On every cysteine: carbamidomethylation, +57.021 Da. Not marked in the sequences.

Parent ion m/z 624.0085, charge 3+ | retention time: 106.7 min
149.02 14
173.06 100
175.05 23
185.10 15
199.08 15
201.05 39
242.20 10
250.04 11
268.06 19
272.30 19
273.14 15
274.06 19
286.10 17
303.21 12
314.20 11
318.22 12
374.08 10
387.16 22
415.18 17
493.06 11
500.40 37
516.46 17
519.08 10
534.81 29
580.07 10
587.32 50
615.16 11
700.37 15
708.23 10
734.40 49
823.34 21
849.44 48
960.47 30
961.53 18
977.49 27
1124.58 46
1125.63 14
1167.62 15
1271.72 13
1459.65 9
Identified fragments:
- y1 +R, 175.05
- y2 +V, 274.06
- y3 +L, 387.16
- y4 +L, 500.40
- y5 +S, 587.32
- y6 +F, 734.40
- y7 +D, 849.44
- y8 +Q, 977.49
- y9 +F, 1124.58
- y10 +F, 1271.72
- y12 +ST, 1459.65
- b2 +SL, 201.05
- b3 +L, 314.20
- y8-NH3, 960.47
- a2, 173.06
- a3, 286.10
- y8-NH3 13C, 961.53
- y9 13C, 1125.63
Suggested sequence: SLLPSTFFQDFSLLVR
Confidence in the match: very strong, 99%
Modified residues: none
Formula: C89H136N20O24
Mass error: +0.0 ppm
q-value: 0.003

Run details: The digesting enzyme was trypsin. Fragmentation used: HCD. MS2 resolution: low (0.5 m/z tolerance).